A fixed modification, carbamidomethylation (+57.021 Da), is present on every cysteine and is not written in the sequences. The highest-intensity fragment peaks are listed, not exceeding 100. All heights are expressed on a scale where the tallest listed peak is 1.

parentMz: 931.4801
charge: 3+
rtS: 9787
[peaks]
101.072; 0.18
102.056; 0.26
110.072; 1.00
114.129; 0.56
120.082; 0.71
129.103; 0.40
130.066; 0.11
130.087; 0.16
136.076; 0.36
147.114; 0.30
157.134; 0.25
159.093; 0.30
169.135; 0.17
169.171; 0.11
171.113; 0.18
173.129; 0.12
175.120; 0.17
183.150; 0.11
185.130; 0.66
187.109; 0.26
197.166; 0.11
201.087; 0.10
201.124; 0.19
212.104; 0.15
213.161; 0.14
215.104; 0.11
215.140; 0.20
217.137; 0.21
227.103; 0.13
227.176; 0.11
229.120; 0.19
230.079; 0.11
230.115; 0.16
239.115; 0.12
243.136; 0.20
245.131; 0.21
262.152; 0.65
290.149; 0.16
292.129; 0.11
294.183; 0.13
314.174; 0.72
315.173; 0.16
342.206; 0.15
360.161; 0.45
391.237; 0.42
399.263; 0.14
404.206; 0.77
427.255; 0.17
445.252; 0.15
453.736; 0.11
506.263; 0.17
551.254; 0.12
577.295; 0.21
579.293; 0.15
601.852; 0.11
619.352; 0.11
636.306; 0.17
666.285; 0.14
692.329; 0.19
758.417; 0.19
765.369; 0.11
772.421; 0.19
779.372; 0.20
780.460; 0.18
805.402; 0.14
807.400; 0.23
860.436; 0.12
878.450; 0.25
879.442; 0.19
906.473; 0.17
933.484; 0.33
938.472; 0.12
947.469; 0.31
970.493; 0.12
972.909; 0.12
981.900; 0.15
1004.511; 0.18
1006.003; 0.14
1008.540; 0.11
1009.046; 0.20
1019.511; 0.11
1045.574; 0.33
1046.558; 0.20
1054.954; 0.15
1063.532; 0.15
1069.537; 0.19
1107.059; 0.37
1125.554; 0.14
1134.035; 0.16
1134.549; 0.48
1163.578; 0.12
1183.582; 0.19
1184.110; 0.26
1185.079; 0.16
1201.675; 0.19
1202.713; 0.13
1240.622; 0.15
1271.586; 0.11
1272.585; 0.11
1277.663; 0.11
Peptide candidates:
  LAEIVEMIHTASLLHDDVIDLSDSR (prob. 0.99)
Modifications: none; Formula: C120H198N32O42S; Error: +4.4 ppm; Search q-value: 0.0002; Protein: Trans-hexaprenyltranstransferase (CAALFM_CR00570WA, A0A1D8PRR4); Residues: 200-224; Order not shown by the fragments: L1-A2, M7-I8, H9-L14, D17-V18, L21-D23
Fragment annotation: 175.120: y1; 262.152: y2; 577.295: y5; 692.329: y6; 805.402: y7; 1019.511: y9; 1134.549: y10; 1271.586: y11; 636.306: y11(2+); 947.469: y17(2+); 1069.537: y19(2+); 1134.035: y20(2+); 1183.582: y21(2+); 185.130: b2; 314.174: b3; 427.255: b4; 938.472: y17-H2O(2+); 1125.554: y20-NH3(2+); 1277.663: b12-H2O; 878.450: b16-H2O(2+); 157.134: a2; 399.263: a4; 342.206: internal EIV; 360.161: internal VEM; 102.056: imm(E); 110.072: imm(H); 1272.585: y11 13C

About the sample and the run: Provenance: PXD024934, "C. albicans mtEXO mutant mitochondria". The sample comes from Candida albicans. The digest was prepared with trypsin. Recorded with HCD fragmentation (instrument: LTQ Orbitrap Elite).